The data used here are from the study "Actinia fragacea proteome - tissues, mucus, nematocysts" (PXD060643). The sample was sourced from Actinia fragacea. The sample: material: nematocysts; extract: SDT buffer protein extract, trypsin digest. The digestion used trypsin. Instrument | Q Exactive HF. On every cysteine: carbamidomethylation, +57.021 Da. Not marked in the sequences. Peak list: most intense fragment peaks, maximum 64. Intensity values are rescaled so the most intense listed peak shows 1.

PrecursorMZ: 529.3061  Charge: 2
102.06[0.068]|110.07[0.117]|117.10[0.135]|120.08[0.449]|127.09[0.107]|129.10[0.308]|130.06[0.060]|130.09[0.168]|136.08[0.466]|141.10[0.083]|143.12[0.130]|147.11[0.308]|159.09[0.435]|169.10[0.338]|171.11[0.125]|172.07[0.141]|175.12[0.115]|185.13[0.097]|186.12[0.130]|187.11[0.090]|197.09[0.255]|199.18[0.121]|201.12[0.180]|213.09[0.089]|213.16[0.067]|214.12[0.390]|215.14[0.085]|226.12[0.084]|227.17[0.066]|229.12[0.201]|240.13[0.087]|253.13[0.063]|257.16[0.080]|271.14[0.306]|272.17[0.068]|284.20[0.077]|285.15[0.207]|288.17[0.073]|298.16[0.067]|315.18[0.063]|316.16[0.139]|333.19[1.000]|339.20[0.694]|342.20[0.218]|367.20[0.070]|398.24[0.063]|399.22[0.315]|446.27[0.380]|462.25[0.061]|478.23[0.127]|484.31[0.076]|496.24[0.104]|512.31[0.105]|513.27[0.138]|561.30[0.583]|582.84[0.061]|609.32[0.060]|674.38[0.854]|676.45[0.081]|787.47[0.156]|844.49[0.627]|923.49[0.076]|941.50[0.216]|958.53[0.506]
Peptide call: VNGLIDIWK, probability 99%
Modified residues: none; Formula: C50H80N12O13; Theoretical neutral mass: 1056.5968 Da; Error: +0.8 ppm; Order not shown by the fragments: none
Interpreted peaks: 333.19 y2, 674.38 y5, 844.49 y7, 561.30 y4, 958.53 y8, 159.09 immonium W, 214.12 b2, 446.27 y3, 399.22 int. GLID, 129.10 y1-H2O, 147.11 y1, 271.14 b3, 197.09 b2-NH3, 342.20 int. LID, 941.50 y8-NH3, 285.15 int. NGL, 229.12 int. ID, 201.12 int. ID-CO, 130.09 y1-NH3, 787.47 y6, 172.07 int. NG, 316.16 y2-NH3, 143.12 int. GL-CO, 186.12 a2, 171.11 int. GL, 199.18 int. LI-CO, 284.20 int. GLI, 367.20 b4-NH3, 227.17 int. LI, 253.13 b3-H2O, 398.24 int. NGLI, 315.18 y2-H2O